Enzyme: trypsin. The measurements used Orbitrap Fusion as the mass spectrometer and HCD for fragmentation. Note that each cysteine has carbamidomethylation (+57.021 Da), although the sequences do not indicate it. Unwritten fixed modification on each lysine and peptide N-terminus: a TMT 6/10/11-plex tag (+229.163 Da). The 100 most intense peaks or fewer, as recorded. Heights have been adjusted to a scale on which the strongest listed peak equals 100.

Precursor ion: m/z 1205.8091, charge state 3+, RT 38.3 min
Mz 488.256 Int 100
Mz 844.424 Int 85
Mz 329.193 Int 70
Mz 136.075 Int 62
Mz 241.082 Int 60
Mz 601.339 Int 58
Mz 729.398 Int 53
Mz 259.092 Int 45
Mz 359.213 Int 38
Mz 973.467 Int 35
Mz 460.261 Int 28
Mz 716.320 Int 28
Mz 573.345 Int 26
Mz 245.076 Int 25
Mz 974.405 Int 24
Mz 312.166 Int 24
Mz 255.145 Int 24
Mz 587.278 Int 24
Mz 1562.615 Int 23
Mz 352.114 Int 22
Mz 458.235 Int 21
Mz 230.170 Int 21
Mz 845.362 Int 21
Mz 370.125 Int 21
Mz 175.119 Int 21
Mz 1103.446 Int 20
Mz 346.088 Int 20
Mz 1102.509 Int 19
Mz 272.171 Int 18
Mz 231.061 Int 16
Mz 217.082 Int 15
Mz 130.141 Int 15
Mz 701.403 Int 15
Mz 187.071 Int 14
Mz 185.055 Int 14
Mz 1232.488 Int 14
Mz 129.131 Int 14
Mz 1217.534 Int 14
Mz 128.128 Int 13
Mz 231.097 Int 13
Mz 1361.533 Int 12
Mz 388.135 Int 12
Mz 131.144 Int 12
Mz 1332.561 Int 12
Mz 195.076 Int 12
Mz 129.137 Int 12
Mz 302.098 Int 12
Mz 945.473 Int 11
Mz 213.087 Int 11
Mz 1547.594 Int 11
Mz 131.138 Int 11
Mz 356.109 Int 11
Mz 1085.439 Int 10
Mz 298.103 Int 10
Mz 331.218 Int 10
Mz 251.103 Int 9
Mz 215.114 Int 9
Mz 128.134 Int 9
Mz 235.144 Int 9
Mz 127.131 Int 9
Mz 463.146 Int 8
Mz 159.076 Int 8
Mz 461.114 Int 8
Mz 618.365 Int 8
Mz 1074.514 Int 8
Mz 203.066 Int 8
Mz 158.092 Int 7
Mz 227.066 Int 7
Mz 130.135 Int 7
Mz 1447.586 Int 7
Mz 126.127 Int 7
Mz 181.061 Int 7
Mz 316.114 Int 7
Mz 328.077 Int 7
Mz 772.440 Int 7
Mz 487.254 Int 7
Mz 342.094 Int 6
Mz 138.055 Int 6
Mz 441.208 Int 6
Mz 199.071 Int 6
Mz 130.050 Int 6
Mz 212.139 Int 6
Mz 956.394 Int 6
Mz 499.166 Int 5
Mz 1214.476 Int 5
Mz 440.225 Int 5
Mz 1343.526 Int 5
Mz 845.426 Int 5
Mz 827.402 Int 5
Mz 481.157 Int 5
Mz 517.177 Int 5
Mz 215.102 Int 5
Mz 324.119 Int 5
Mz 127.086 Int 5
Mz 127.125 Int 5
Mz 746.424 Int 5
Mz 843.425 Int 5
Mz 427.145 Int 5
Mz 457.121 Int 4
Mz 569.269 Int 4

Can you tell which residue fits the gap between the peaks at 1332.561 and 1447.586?
It works out to 115.025, which fits aspartate (D) (residue mass 115.027).

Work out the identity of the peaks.
175.119 is y1, 272.171 is y2, 329.193 is y3, 458.235 is y4, 587.278 is y5, 716.320 is y6, 845.362 is y7, 974.405 is y8, 1103.446 is y9, 1232.488 is y10, 1361.533 is y11, 1547.594 is y13, 359.213 is b1, 488.256 is b2, 601.339 is b3, 729.398 is b4, 844.424 is b5, 973.467 is b6, 1102.509 is b7, 1217.534 is b8, 1332.561 is b9, 1447.586 is b10, 1562.615 is b11, 158.092 is y1-NH3, 255.145 is y2-NH3, 312.166 is y3-NH3, 440.225 is y4-H2O, 441.208 is y4-NH3, 569.269 is y5-H2O, 956.394 is y8-H2O, 1085.439 is y9-H2O, 1214.476 is y10-H2O, 1343.526 is y11-H2O, 827.402 is b5-NH3, 331.218 is a1, 460.261 is a2, 573.345 is a3, 701.403 is a4, 945.473 is a6, 1074.514 is a7, 159.076 is internal-EG-CO, 187.071 is internal-EG, 203.066 is internal-DD-CO, 215.102 is internal-VD, 217.082 is internal-DE-CO, 227.066 is internal-DE-H2O, 231.061 is internal-DD, 231.097 is internal-EE-CO, 241.082 is internal-EE-H2O, 245.076 is internal-DE, 259.092 is internal-EE, 298.103 is internal-EGE-H2O, 302.098 is internal-DEG, 316.114 is internal-EGE, 346.088 is internal-DDD, 370.125 is internal-EEE-H2O, 388.135 is internal-EEE, 461.114 is internal-DDDD, 517.177 is internal-EEEE, 136.075 is imm Y, 230.170 is cleaved tag, 126.127 is reporter, 127.125 is reporter, 127.131 is reporter, 128.128 is reporter, 128.134 is reporter, 129.131 is reporter, 129.137 is reporter, 130.135 is reporter, 130.141 is reporter, 131.138 is reporter, 131.144 is reporter, 845.426 is b5+i

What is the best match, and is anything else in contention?
#1 EEIQDEEDDDDYVDEGEEEEEEEEEGPR | 0.99

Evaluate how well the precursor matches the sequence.
Calculated m/z 1205.8082 implies an error of +0.8 ppm.

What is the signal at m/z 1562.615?
The ion b11 gives the peak at m/z 1562.615; it corresponds to the first 11 residues (EEIQDEEDDDD), charge 1+.

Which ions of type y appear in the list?
y1, y2, y3, y4, y5, y6, y7, y8, y9, y10, y11 and y13.

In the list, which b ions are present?
b1, b2, b3, b4, b5, b6, b7, b8, b9, b10 and b11.